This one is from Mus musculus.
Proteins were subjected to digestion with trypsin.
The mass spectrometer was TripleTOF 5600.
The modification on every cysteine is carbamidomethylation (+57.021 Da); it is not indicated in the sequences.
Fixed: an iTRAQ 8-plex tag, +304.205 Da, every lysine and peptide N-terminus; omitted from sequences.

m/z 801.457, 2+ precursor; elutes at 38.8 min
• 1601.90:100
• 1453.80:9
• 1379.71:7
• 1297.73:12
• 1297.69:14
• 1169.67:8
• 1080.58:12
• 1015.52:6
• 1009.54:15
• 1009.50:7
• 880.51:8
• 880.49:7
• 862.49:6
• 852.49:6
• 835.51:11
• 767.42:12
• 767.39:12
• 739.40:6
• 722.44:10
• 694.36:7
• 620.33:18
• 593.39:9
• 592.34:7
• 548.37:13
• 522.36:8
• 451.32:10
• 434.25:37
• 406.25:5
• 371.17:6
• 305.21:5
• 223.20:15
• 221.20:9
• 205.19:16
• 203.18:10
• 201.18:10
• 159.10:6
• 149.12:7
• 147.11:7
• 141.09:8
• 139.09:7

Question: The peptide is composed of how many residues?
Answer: The peptide has 8 residues.

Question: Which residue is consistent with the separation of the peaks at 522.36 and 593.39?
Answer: Difference 71.03, in line with alanine (A) (residue mass 71.04).

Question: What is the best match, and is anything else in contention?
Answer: EWFLEAAK
Estimated probability: 0.99

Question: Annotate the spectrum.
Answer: a(1) = 406.25, b(1) = 434.25, y(1) = 451.32, y(2) = 522.36, a(2) = 592.34, y(3) = 593.39, b(2) = 620.33, y(4) = 722.44, a(3) = 739.40, b(3) = 767.39, y(5) = 835.51, a(4) = 852.49, b(4)-H2O = 862.49, b(4) = 880.49, b(5) = 1009.54, b(6) = 1080.58

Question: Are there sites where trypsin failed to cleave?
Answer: None were missed.